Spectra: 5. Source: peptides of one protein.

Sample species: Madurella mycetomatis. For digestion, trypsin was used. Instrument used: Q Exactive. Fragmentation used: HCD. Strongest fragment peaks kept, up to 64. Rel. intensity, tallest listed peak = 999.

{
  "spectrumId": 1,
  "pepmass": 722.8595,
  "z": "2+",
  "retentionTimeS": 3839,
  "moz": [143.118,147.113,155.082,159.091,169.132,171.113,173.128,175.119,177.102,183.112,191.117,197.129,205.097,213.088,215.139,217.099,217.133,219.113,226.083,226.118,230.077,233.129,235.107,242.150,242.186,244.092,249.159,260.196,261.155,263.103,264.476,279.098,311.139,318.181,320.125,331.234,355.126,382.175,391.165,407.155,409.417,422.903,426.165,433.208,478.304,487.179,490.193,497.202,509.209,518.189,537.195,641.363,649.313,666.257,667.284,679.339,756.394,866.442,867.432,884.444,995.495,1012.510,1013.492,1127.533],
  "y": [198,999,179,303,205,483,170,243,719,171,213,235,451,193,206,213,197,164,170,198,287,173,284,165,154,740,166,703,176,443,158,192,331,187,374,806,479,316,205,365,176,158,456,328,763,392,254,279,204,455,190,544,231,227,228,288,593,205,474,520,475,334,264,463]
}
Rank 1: LGFDQQDYFALK [secure, 99%]
Interpreted peaks:
ion	m/z
y1 +K	147.113
y2 +L	260.196
y3 +A	331.234
y4 +F	478.304
y5 +Y	641.363
y6 +D	756.394
y7 +Q	884.444
y8 +Q	1012.510
y9 +D	1127.533
b2 +LG	171.113
b3 +F	318.181
b4 +D	433.208
y2-H2O	242.186
y7-H2O	866.442
y7-NH3	867.432
y8-NH3	995.495
a2	143.118
int GFD	320.125
int YFA	382.175
int QDY	407.155
int DYF	426.165
int DQQD	487.179
int DYFA	497.202

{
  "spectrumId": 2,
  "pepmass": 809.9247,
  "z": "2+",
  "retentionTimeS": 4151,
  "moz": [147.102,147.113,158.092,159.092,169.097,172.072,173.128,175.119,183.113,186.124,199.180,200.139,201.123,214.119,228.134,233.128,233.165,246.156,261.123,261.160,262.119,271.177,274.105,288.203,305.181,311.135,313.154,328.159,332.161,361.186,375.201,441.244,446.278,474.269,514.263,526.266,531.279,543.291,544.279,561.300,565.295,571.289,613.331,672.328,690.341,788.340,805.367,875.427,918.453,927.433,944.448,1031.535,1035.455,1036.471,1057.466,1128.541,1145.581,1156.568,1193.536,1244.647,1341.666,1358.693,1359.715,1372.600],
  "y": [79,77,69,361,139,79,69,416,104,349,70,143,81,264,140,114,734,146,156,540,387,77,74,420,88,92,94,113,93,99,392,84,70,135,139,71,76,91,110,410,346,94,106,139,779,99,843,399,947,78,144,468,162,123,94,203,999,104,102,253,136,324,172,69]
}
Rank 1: LFNVNLLDESGEIR [secure, 99%]
Interpreted peaks:
ion	m/z
y1 +R	175.119
y2 +I	288.203
y5 +SGE	561.300
y6 +E	690.341
y7 +D	805.367
y8 +L	918.453
y9 +L	1031.535
y11 +VN	1244.647
y12 +N	1358.693
b2 +LF	261.160
b3 +N	375.201
b4 +V	474.269
b10	1145.581
y1-NH3	158.092
y2-NH3	271.177
y5-H2O	543.291
y6-H2O	672.328
y7-NH3	788.340
y12-NH3	1341.666
b5-NH3	571.289
a2	233.165
a4	446.278
int NV-CO	186.124
int NL-CO	200.139
int NV	214.119
int NL	228.134
int FN	262.119
int ESG	274.105
int NVN	328.159
int FNV	361.186
int NVNL	441.244
Further peaks fit a co-eluting peptide: RVEEVFDC[Carbamidomethyl]WFESGSMPYASK (3+), giving y1 147.113, y3 305.181, b4 514.263, y5 565.295, b5 613.331, b7 875.427, b8 1035.455

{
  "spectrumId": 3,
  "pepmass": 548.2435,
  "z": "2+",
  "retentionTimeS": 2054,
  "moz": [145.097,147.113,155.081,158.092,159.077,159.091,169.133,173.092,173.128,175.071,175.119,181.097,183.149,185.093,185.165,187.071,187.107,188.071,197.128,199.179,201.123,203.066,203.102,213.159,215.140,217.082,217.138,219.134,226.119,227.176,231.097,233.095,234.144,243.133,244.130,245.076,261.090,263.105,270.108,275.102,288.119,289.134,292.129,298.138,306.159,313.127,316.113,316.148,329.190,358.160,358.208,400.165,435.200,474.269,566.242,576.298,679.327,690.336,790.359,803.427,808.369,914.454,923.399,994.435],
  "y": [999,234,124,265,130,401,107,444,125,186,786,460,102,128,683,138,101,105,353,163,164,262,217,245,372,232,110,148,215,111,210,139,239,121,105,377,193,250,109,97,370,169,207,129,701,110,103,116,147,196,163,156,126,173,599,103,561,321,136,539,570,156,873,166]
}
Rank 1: TADELMEMR [secure, 99%]
Interpreted peaks:
ion	m/z
y1 +R	175.119
y2 +M	306.159
y3 +E	435.200
y4 +M	566.242
y5 +L	679.327
y6 +E	808.369
y7 +D	923.399
y8 +A	994.435
b2 +TA	173.092
b3 +D	288.119
y1-NH3	158.092
y2-NH3	289.134
y6-H2O	790.359
b2-H2O	155.081
b3-H2O	270.108
a2	145.097
int AD-CO	159.077
int AD	187.071
int EL-CO	215.140
int DE-CO	217.082
int ME-CO	233.095
int EL	243.133
int DE	245.076
int ME	261.090
int ADE	316.113
int DEL	358.160

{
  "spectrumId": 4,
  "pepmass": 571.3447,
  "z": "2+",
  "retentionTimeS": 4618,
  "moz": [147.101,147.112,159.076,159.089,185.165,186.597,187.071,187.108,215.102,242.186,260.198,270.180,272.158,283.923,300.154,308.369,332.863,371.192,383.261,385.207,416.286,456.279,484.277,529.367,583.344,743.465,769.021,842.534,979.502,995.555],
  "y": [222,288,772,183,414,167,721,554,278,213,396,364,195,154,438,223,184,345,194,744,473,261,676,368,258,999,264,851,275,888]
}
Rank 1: DAIVDVIGVLK [secure, 99%]
Interpreted peaks:
ion	m/z
y1 +K	147.112
y2 +L	260.198
y4 +GV	416.286
y5 +I	529.367
y7 +DV	743.465
y8 +V	842.534
b2 +DA	187.071
b3 +I	300.154
y2-H2O	242.186
a2	159.076
a3	272.158
int VD-CO	187.108
int VD	215.102
int VIG	270.180
int IGVL	383.261
int DVIG	385.207

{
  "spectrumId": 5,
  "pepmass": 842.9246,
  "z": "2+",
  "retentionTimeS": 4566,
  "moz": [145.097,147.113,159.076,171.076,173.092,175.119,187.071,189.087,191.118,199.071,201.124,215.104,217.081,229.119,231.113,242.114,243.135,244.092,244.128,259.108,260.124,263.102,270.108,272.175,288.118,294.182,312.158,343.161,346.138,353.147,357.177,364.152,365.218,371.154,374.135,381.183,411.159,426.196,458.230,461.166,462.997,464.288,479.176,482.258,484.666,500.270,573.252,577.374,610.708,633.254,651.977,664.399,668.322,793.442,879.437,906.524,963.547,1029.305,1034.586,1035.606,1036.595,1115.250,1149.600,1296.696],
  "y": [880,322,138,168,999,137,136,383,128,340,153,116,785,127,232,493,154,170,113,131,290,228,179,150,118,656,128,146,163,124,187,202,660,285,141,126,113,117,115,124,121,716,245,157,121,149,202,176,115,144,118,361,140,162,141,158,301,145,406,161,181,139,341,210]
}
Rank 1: TASEFDAGLESIVAFK [secure, 99%]
Interpreted peaks:
ion	m/z
y1 +K	147.113
y2 +F	294.182
y3 +A	365.218
y4 +V	464.288
y5 +I	577.374
y6 +S	664.399
y7 +E	793.442
y8 +L	906.524
y9 +G	963.547
y10 +A	1034.586
y11 +D	1149.600
y12 +F	1296.696
b2 +TA	173.092
b3 +S	260.124
b3-H2O	242.114
b4-H2O	371.154
b6-H2O	633.254
a2	145.097
int AS	159.076
int DA	187.071
int SE-CO	189.087
int SE-H2O	199.071
int SI	201.124
int SE	217.081
int LE	243.135
int DAG	244.092
int FD	263.102
int ASE-H2O	270.108
int ASE	288.118
int SEF-H2O	346.138
int DAGL	357.177
int SEF	364.152
int SEFD	479.176

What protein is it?
Replication protein A subunit (MMYC01_202965, A0A175WDP8).

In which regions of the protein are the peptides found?
LFNVNLLDESGEIR (208-221), DAIVDVIGVLK (302-312), TASEFDAGLESIVAFK (352-367), LGFDQQDYFALK (442-453), TADELMEMR (532-540).

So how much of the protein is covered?
62 of 605 residues; coverage 10%.